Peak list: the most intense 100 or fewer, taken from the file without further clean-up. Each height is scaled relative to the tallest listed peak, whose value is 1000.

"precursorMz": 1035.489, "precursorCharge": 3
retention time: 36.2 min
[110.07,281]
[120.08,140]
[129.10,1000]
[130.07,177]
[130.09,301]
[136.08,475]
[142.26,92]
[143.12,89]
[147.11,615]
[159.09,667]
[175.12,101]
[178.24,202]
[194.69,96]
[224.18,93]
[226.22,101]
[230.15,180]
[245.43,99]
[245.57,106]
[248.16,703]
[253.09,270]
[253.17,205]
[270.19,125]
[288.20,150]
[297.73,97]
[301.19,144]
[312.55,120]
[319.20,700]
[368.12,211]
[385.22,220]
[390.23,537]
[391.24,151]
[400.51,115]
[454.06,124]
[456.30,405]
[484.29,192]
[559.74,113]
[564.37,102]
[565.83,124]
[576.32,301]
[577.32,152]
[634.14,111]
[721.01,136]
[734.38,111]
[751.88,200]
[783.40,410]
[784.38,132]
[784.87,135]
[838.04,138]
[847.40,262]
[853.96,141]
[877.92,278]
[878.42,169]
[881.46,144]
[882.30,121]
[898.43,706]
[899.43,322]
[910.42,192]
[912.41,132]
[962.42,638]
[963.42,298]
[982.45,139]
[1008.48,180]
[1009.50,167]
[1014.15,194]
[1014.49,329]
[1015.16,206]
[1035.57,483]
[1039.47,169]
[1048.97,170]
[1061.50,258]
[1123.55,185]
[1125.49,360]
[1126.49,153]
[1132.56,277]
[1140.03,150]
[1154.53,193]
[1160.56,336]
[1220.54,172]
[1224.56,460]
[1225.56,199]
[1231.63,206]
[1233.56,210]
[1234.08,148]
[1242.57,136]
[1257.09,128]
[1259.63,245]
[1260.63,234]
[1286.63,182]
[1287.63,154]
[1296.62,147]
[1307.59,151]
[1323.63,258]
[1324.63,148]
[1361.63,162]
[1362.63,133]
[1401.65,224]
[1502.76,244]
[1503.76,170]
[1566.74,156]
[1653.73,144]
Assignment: IRDVM[Oxidation]TDDYVVKDHDYNQFSAWAATK [0.99]
Chemical formula: C137H202N36O45S
Share of listed intensity explained: 66%
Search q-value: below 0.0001
Organism: Prevotella intermedia
Observed mass: 3103.445 Da
Stretches of unproven order: I1-R2, M5-D7, S20-A21
Annotation: 147.11 -> y1, 248.16 -> y2, 319.20 -> y3, 390.23 -> y4, 576.32 -> y5, 734.38 -> y7, 881.46 -> y8, 1009.50 -> y9, 1123.55 -> y10, 1286.63 -> y11, 1401.65 -> y12, 1653.73 -> y14, 270.19 -> b2, 385.22 -> b3, 484.29 -> b4, 847.40 -> b7, 962.42 -> b8, 1125.49 -> b9, 1224.56 -> b10, 1323.63 -> b11, 1566.74 -> b13, 129.10 -> y1-18, 130.09 -> y1-17, 230.15 -> y2-18, 301.19 -> y3-18, 253.17 -> b2-17, 783.40 -> b7-64, 898.43 -> b8-64, 1061.50 -> b9-64, 1160.56 -> b10-64, 1259.63 -> b11-64, 982.45 -> b16-18(2+), 1039.47 -> b17-18(2+), 1220.54 -> b20-18(2+), 456.30 -> a4, 1014.15 -> prec-64(3+), 253.09 -> int(DH), 368.12 -> int(DHD), 110.07 -> immonium H, 120.08 -> immonium F, 136.08 -> immonium Y, 159.09 -> immonium W, 391.24 -> y4 13C, 577.32 -> y5 13C, 899.43 -> b8-64 13C, 1014.49 -> prec-64(3+) 13C, 1126.49 -> b9 13C, 1225.56 -> b10 13C, 1260.63 -> b11-64 13C, 1287.63 -> y11 13C, 1324.63 -> b11 13C

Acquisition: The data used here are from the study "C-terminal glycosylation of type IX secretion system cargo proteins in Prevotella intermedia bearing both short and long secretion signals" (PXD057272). Derived from Prevotella intermedia ATCC 25611 = DSM 20706. Cleaved with trypsin. The measurements were made on Orbitrap Fusion Lumos.